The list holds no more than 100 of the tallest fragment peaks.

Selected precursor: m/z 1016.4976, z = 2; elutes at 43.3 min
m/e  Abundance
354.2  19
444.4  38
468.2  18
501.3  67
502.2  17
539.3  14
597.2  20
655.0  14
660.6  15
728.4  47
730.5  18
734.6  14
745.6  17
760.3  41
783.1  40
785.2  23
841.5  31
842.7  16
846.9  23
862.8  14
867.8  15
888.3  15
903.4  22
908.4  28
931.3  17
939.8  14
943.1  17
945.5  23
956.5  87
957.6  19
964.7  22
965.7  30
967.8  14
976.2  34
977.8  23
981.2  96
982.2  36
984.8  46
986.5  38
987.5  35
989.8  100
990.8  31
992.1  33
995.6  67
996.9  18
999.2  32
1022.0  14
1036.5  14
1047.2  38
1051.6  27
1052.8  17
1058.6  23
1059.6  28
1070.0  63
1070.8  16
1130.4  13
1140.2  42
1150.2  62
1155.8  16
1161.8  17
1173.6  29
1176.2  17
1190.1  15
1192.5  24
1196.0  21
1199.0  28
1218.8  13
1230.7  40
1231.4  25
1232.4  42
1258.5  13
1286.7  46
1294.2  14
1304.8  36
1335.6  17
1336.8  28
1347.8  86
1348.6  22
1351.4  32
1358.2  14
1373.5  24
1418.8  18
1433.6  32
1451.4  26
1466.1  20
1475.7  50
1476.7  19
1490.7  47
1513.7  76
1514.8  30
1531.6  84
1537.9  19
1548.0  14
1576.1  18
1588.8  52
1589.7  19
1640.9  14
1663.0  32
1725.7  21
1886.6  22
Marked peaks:
956.5 y9
1347.8 y12
1531.6 b14
1513.7 b14-18
501.3 y5
1588.8 b15
1475.7 y14
728.4 y7
1286.7 b12-18
444.4 y4
1304.8 b12
841.5 y8
1514.8 b14-18 13C
1173.6 b11-18
1059.6 b10-17
1051.6 y10-18
945.5 b9-18
1058.6 b10-18
1348.6 y12 13C
597.2 b6-17
354.2 b3-17
1476.7 y14 13C
957.6 y9 13C
1589.7 b15 13C
468.2 b4-18
1418.8 y13 or b13
502.2 y5 13C
1052.8 y10-18 13C
842.7 y8 13C
888.3 y17^2
539.3 b5-18
Best candidate: EQLDAGADYLDLNIGPAEK
Match probability: 99%
Modifications: none
Chemical formula: C88H138N22O33
Mass error: +0.5 ppm
Explained intensity: 36%
Bond coverage: 8 of 18
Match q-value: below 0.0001
Species: Eubacterium limosum
Order not fixed by the main ion series: E1-Q2, L3-A5, G6-A7, D8-L10, N13-I14, P16-K19

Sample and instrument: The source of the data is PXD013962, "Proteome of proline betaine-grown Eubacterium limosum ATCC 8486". The sample was prepared from Eubacterium limosum. Sample details: strain: ATCC 8486; material: cells; medium: defined medium with 50 mM proline betaine; treatment: growth substrate proline betaine. The peptides come from proteins digested with trypsin. These spectra were measured on Orbitrap Fusion. Expect fragment mass errors of up to 0.5 m/z.